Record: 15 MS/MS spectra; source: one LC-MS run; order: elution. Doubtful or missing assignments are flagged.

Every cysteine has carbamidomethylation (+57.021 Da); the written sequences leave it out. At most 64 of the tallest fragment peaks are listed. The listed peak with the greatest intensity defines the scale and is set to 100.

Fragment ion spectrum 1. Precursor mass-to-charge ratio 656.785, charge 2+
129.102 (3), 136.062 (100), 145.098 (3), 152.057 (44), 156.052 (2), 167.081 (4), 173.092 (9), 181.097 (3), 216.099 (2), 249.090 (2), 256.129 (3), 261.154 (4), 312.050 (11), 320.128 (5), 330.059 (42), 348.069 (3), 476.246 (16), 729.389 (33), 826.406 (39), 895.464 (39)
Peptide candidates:
1) TAM(ox)PS(ph)PGVSQNK	90%
Peak labels:
- y1-H2O, 129.102
- a2, 145.098
- b2, 173.092
- b3-CH4SO, 256.129
- y2, 261.154
- b3, 320.128
- y4, 476.246
- y7, 729.389
- y9-H3PO4, 895.464

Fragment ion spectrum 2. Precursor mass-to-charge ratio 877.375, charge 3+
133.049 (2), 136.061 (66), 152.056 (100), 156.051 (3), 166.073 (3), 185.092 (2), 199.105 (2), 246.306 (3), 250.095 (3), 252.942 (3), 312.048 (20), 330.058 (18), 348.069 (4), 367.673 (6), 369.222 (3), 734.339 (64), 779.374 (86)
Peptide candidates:
1) SPSEESAPTTSPESVS(ph)GSVPSSGSSGR	20%
2) SPSEESAPTTSPESVSGS(ph)VPSSGSSGR	10%
3) SPSEESAPTTS(ph)PESVSGSVPSSGSSGR	10%
4) SPSEESAPTTSPES(ph)VSGSVPSSGSSGR	5%
Localization is not certain.
Peak labels, assuming the first:
- b2, 185.092
- y8 2+, 367.673
- y8, 734.339

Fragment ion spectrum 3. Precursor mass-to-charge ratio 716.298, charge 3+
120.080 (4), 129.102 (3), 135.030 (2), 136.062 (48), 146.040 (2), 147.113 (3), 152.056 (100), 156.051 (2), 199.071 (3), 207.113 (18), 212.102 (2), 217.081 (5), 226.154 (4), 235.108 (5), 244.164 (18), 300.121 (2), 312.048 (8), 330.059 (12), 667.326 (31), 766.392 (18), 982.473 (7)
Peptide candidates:
1) SFNYS(ph)PNSSTSEVSSTSASK	55%
2) SFNYSPNS(ph)STSEVSSTSASK	10%
3) SFNY(ph)SPNSSTSEVSSTSASK	10%
4) SFNYSPNSS(ph)TSEVSSTSASK	10%
Localization is not certain.
Peak labels, assuming the first:
- imm F, 120.080
- y1-H2O, 129.102
- y1, 147.113
- a2, 207.113
- b2, 235.108
- y7, 667.326
- y8, 766.392
- y10, 982.473

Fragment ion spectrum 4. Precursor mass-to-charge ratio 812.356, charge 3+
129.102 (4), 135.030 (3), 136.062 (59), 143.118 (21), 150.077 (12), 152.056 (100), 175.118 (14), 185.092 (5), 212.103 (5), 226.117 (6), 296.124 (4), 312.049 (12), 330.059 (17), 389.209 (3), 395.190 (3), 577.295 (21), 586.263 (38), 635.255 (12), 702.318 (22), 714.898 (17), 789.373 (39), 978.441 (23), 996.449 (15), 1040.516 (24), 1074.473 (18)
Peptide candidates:
1) GLPNGPTHAFSSPSES(ph)PDSTVDR	75%
2) GLPNGPTHAFSSPS(ph)ESPDSTVDR	15%
Localization is not certain.
Peak labels, assuming the first:
- a2, 143.118
- y1, 175.118
- y3, 389.209
- y7 2+, 395.190
- y5, 577.295
- y11-H3PO4 2+, 586.263
- y11 2+, 635.255
- y7, 789.373
- y19-H3PO4 2+, 978.441
- y10-H3PO4, 1074.473

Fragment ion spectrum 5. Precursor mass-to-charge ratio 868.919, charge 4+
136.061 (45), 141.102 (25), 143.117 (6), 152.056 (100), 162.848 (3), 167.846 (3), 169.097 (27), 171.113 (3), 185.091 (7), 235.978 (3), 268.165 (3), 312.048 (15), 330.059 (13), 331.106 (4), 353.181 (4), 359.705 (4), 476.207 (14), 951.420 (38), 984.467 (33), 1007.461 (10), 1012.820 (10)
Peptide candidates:
1) AVPAPSPGPTHNS(ph)PELGRPPAAGVLAPDM(ox)SDKDK	30%
2) AVPAPS(ph)PGPTHNSPELGRPPAAGVLAPDM(ox)SDKDK	25%
Localization is not certain.
Peak labels, assuming the first:
- a2, 143.117
- b2, 171.113
- b3, 268.165
- y8 2+, 476.207
- y8, 951.420

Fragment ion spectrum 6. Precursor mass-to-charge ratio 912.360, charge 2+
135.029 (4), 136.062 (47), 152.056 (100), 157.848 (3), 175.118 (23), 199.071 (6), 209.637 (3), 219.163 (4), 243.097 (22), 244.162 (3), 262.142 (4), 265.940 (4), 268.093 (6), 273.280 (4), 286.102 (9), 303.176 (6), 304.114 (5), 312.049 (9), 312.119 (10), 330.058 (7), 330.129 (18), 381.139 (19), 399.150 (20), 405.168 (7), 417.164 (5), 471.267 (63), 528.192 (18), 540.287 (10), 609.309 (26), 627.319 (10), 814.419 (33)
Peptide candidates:
1) (ac)-AESSESFTM(ox)ASS(ph)PAQR	95%
Peak labels:
- y1, 175.118
- b2, 243.097
- ESS-H2O internal, 286.102
- y2, 303.176
- ESS internal, 304.114
- b3-H2O, 312.119
- b3, 330.129
- b4-H2O, 399.150
- b4, 417.164
- y4, 471.267
- b5-H2O, 528.192
- y5-H3PO4, 540.287
- y6-H3PO4, 627.319

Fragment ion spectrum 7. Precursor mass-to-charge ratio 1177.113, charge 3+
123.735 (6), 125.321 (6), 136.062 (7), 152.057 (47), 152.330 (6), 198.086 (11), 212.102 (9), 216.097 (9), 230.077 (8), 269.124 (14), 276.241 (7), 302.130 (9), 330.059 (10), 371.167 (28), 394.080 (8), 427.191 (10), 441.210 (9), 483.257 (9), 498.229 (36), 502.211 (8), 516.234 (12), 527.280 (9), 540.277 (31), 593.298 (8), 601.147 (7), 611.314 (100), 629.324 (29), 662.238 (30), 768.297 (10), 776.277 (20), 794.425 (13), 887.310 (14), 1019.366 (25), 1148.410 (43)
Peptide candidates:
1) GASAATGIPLES(ph)DEDSNDNDNDIENENCMHTN	45%
2) GASAATGIPLESDEDS(ph)NDNDNDIENENCMHTN	40%
Localization is not certain.
Peak labels, assuming the first:
- b3-H2O, 198.086
- b3, 216.097
- ND internal, 230.077
- b4-H2O, 269.124
- y3, 371.167
- b6-H2O, 441.210
- b7-H2O, 498.229
- y4, 502.211
- b8-H2O, 611.314
- b8, 629.324
- y5, 662.238
- y6, 776.277
- y7-H2O, 887.310
- y8, 1019.366
- y9, 1148.410

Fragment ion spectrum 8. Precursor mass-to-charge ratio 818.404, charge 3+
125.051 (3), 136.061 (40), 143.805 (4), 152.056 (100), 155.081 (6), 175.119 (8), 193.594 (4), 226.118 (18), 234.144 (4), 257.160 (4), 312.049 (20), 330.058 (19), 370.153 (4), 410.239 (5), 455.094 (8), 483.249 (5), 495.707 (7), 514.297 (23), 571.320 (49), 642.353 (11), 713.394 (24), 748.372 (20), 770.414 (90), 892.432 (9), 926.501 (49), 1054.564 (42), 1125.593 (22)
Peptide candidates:
1) HS(ph)YPPALGSPGALAGAGVGAAGPLER	65%
2) HSYPPALGS(ph)PGALAGAGVGAAGPLER	25%
Localization is not certain.
Peak labels, assuming the first:
- PG internal, 155.081
- y1, 175.119
- PGA internal, 226.118
- b3-H3PO4, 370.153
- PGALA internal, 410.239
- b9 2+, 495.707
- y4, 514.297
- y5, 571.320
- y6, 642.353
- y7, 713.394
- b7-H3PO4, 748.372
- y8, 770.414
- b9-H3PO4, 892.432
- y10, 926.501
- y12, 1054.564
- y13, 1125.593

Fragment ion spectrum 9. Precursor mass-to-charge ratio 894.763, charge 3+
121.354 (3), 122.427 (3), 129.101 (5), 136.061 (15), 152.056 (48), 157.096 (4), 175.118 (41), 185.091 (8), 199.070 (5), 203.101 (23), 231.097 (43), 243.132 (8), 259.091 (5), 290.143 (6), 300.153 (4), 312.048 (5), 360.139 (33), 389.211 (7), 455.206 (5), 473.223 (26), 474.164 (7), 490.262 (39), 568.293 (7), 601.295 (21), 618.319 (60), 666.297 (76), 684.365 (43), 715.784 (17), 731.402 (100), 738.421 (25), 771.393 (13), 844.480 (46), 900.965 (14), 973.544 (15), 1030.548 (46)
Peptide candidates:
1) TEELIES(ph)PKLESSEGEIIQTVDR	95%
Peak labels:
- y1, 175.118
- a2, 203.101
- b2, 231.097
- EL internal, 243.132
- EE internal, 259.091
- y2, 290.143
- GEI internal, 300.153
- b3, 360.139
- y3, 389.211
- b4-H2O, 455.206
- b4, 473.223
- y4, 490.262
- b5-H2O, 568.293
- y5-NH3, 601.295
- y5, 618.319
- y6, 731.402
- y7, 844.480
- y16 2+, 900.965
- y9, 1030.548

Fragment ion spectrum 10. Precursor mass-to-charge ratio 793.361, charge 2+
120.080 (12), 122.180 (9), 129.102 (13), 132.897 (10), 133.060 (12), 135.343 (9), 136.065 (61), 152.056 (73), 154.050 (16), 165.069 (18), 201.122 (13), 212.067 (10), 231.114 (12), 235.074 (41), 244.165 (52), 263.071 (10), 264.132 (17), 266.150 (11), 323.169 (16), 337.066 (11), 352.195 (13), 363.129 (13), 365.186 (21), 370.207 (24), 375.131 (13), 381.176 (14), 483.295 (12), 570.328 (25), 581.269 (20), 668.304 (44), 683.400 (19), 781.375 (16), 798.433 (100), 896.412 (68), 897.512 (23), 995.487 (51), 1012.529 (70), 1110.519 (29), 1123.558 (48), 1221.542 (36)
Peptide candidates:
1) ISM(ox)QDVDLSLGS(ph)PK	99%
Peak labels:
- y1-H2O, 129.102
- b2, 201.122
- SM(ox) internal, 235.074
- y2, 244.165
- y4-H3PO4, 370.207
- y5-H3PO4, 483.295
- y6-H3PO4, 570.328
- y5, 581.269
- y6, 668.304
- y7-H3PO4, 683.400
- y7, 781.375
- y8-H3PO4, 798.433
- y8, 896.412
- y9-H3PO4, 897.512
- y9, 995.487
- y10-H3PO4, 1012.529
- y10, 1110.519
- y11-NH3, 1221.542

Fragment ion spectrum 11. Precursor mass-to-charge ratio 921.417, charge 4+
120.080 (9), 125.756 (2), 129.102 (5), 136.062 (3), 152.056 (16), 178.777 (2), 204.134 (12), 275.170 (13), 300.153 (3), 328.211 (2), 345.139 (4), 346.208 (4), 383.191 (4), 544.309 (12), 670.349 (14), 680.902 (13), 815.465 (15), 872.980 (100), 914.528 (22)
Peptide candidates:
1) EGITGPPADSSKPIGPDDAIDALSSDFTCGS(ph)PTAAGK	55%
Peak labels:
- imm F, 120.080
- y1-H2O, 129.102
- y2, 204.134
- y3, 275.170
- b3, 300.153
- y4, 346.208
- b4-H2O, 383.191
- y6, 544.309
- y8-H3PO4, 670.349

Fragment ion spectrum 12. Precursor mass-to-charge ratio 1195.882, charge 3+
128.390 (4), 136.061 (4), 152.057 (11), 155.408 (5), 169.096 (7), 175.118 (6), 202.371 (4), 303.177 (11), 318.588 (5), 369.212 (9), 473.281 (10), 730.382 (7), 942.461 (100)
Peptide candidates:
1) GPS(ph)PLVTMTPAVPAVTPVDEESSDGEPDQEAVQR	20%
2) GPSPLVTMT(ph)PAVPAVTPVDEESSDGEPDQEAVQR	15%
3) GPSPLVTMTPAVPAVT(ph)PVDEESSDGEPDQEAVQR	10%
4) GPSPLVTMTPAVPAVTPVDEESS(ph)DGEPDQEAVQR	5%
Localization is not certain.
Peak labels, assuming the first:
- PA internal, 169.096
- y1, 175.118
- y2, 303.177
- TPAV internal, 369.212
- y4, 473.281
- y6, 730.382
- y8, 942.461

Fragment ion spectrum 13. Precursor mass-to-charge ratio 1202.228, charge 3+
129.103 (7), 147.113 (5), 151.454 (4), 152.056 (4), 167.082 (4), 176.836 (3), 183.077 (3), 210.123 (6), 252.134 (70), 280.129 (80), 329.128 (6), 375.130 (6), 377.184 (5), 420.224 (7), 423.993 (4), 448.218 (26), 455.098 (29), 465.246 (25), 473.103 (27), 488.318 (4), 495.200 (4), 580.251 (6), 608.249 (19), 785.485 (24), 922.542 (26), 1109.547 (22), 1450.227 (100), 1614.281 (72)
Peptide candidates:
1) (ac)-AS(ph)PPACPSEEDESLKGCELYVQLHGIQQVLK	90%
Peak labels:
- y1-H2O, 129.103
- y1, 147.113
- b2-H3PO4, 183.077
- b3-H3PO4, 280.129
- PAC internal, 329.128
- b4-H3PO4, 377.184
- b5-H3PO4, 448.218
- b6-H3PO4, 608.249
- y7, 785.485
- y8, 922.542
- y25 2+, 1450.227
- y28 2+, 1614.281

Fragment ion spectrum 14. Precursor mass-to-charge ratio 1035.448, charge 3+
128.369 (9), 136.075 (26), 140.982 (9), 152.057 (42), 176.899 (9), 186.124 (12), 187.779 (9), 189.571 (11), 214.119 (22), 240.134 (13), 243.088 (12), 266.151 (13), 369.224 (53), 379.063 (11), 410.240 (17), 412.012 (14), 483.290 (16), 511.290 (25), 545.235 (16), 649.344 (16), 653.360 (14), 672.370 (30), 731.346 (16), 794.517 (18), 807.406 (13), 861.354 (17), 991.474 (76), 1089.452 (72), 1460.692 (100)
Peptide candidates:
1) NVLTVGSVSSEELDENY(ph)VPMNPNS(ph)PPR	20%
2) NVLTVGS(ph)VSSEELDENYVPMNPNS(ph)PPR	10%
3) NVLTVGSVSS(ph)EELDENYVPMNPNS(ph)PPR	10%
4) NVLT(ph)VGSVSSEELDENYVPMNPNS(ph)PPR	10%
Localization is not certain.
Peak labels, assuming the first:
- imm Y, 136.075
- a2, 186.124
- b2, 214.119
- y3, 369.224
- b4-H2O, 410.240
- y9 2+, 545.235
- y6-H3PO4, 649.344
- b7-H2O, 653.360
- y7, 861.354
- y9-H3PO4, 991.474
- y9, 1089.452

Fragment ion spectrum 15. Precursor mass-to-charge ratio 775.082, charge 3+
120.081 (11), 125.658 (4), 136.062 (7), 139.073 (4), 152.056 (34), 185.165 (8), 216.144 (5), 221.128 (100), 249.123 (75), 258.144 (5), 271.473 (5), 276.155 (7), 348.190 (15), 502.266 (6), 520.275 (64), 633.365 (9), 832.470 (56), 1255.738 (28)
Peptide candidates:
1) TFVLTPELS(ph)PGKLQVLPFEK	90%
Peak labels:
- imm F, 120.081
- a2, 221.128
- b2, 249.123
- y2-H2O, 258.144
- y2, 276.155
- b3, 348.190
- y4-H2O, 502.266
- y4, 520.275
- y5, 633.365
- y15-H3PO4 2+, 832.470
- y11, 1255.738

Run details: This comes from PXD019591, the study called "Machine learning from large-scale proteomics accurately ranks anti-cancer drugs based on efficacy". Organism(s): Homo sapiens. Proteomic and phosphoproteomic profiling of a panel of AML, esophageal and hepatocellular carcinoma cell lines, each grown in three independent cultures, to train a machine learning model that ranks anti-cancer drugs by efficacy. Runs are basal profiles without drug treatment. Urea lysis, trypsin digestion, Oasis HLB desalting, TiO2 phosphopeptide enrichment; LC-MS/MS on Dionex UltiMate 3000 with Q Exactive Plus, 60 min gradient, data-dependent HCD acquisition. Sample conditions: material: cancer cell line. The peptides come from proteins digested with trypsin. Mass spectrometer used: Q Exactive Plus.